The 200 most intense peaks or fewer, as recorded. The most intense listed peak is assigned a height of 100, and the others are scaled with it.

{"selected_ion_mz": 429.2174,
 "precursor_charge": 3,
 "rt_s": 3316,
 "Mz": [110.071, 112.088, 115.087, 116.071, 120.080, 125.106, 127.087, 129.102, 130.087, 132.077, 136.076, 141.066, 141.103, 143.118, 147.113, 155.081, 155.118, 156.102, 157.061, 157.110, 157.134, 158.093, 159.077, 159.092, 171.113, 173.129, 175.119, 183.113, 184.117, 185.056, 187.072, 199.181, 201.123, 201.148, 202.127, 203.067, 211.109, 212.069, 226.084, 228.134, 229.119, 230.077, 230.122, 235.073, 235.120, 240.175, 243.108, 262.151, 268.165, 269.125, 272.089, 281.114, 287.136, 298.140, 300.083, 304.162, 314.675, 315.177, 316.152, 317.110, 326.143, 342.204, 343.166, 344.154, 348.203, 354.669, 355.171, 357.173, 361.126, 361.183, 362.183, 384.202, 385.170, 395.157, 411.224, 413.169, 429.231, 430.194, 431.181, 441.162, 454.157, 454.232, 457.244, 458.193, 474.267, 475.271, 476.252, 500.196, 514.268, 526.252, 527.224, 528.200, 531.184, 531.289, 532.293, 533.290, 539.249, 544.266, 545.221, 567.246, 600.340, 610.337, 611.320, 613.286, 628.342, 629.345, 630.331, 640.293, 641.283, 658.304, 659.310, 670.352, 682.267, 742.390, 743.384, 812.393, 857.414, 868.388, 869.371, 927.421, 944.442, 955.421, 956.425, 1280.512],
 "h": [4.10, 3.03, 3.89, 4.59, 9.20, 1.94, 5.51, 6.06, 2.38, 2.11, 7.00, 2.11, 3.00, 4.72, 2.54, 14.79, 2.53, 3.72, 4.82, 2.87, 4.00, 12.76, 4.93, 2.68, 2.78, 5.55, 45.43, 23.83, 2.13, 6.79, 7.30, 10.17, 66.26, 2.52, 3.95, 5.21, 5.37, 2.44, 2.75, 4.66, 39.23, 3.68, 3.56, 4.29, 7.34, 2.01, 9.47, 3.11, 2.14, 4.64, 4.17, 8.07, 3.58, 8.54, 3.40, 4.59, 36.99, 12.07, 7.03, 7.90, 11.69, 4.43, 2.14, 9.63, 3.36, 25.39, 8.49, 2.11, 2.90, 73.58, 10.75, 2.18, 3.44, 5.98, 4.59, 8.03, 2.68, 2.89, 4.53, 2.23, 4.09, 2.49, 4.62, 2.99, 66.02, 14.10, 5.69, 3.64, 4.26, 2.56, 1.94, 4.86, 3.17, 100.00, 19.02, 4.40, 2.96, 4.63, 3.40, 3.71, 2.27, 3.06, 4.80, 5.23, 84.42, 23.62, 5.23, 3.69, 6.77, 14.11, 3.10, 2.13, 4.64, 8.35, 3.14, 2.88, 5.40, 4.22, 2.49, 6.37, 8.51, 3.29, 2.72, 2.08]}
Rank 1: LDLSDNPGLGER
Match confidence: very high, 99%
Mods: none
Elemental formula: C53H88N16O21
Mass error: -0.5 ppm
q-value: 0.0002
Protein: Monocyte differentiation antigen CD14 (CD14, P08571)
Position in protein: 199-210
Species: Homo sapiens
Stretches of unproven order: L1-D2
Matched peaks: 175.119: y1+; 304.162: y2+; 361.183: y3+; 474.267: y4+; 531.289: y5+; 628.342: y6+; 314.675: y6++; 742.390: y7+; 857.414: y8+; 944.442: y9+; 229.119: b2+; 342.204: b3+; 544.266: b5+; 658.304: b6+; 157.110: y1-H2O+; 158.093: y1-NH3+; 287.136: y2-NH3+; 344.154: y3-NH3+; 457.244: y4-NH3+; 514.268: y5-NH3+; 610.337: y6-H2O+; 611.320: y6-NH3+; 927.421: y9-NH3+; 211.109: b2-H2O+; 411.224: b4-H2O+; 526.252: b5-H2O+; 640.293: b6-H2O+; 641.283: b6-NH3+; 201.123: a2+; 127.087: int(PG-CO); 143.118: int(GL-CO); 155.081: int(PG); 159.077: int(GE-CO); 171.113: int(GL); 185.056: int(SD-H2O); 187.072: int(GE); 203.067: int(SD); 228.134: int(GLG); 230.077: int(DN); 268.165: int(PGL); 269.125: int(NPG); 298.140: int(DLS-H2O); 316.152: int(DLS); 317.110: int(SDN); 430.194: int(LSDN); 431.181: int(DLSD); 454.232: int(PGLGE); 112.088: immonium R-NH3; 202.127: a2+ 13C; 230.122: b2+ 13C; 315.177: y6++ 13C; 362.183: y3+ 13C; 475.271: y4+ 13C; 532.293: y5+ 13C; 629.345: y6+ 13C; 659.310: b6+ 13C

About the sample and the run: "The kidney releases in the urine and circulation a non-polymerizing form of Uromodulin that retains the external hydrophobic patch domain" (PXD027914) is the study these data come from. The specimen is from Homo sapiens. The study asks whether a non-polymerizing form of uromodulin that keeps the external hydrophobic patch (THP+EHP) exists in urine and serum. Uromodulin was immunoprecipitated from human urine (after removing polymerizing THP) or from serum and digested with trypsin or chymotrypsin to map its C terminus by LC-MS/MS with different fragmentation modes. Experimental condition: material: urine; method: Orbitrap Exploris 480, FAIMS 3 compensation voltages, 180 min gradient. The digestion used trypsin. Fragmented by HCD.